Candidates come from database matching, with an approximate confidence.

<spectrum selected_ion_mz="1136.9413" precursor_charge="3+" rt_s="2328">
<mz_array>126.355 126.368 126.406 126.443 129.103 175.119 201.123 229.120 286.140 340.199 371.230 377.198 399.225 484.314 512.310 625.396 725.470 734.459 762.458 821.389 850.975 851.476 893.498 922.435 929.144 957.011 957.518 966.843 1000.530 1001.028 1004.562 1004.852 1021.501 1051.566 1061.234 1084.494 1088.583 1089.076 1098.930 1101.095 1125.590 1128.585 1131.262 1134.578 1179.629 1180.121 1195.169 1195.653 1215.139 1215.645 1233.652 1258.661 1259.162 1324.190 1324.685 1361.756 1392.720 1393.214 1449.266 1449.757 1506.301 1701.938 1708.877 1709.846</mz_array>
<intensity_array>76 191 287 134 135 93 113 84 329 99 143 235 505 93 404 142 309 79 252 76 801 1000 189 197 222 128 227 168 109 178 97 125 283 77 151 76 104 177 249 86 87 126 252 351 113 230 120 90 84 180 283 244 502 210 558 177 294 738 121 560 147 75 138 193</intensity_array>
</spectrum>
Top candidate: DIGLIIHMSAGTSISPDPNKKVIVTTVEDAMR
How sure: 50%
Lower-ranked matches: DIGLIIHMSAGTSLSPDPNKKVIVTTVEDAMR 50%
Neutral mass: 3407.802 Da
Fragment matches (best match): 175.119 is y1+, 201.123 is a2+, 229.120 is b2+, 286.140 is b3+, 340.199 is int. PNK, 371.230 is a4+, 377.198 is y3+, 399.225 is b4+, 484.314 is a5+, 512.310 is b5+, 625.396 is b6+, 734.459 is a7+, 762.458 is b7+, 821.389 is y7+, 850.975 is y15++, 851.476 is y15++ 13C, 893.498 is b8+, 922.435 is y8+, 957.011 is y17++, 957.518 is y17++ 13C, 1000.530 is y18++, 1001.028 is y18++ 13C, 1021.501 is y9+, 1051.566 is b10+, 1088.583 is b21++, 1089.076 is b21++ 13C, 1131.262 is p-NH3+++, 1134.578 is y10+, 1179.629 is y22++, 1180.121 is y22++ 13C, 1215.139 is y23++, 1215.645 is y11-H2O+, 1233.652 is y11+, 1258.661 is y24++, 1259.162 is y24++ 13C, 1324.190 is y25++, 1324.685 is y25++ 13C, 1361.756 is y12+, 1392.720 is y26++, 1393.214 is y26++ 13C, 1449.266 is y27++, 1708.877 is b17+

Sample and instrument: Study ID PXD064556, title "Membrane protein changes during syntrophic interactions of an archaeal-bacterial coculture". Organisms in this study: Nitratidesulfovibrio vulgaris str. Hildenborough and Methanococcus maripaludis S2. Recorded for this sample: treatment: monoculture; material: whole cells; medium: CCMA medium, anaerobic, 37 °C; time: stationary phase. Proteolytic enzyme: trypsin. Recorded with HCD fragmentation (instrument: Orbitrap Exploris 480).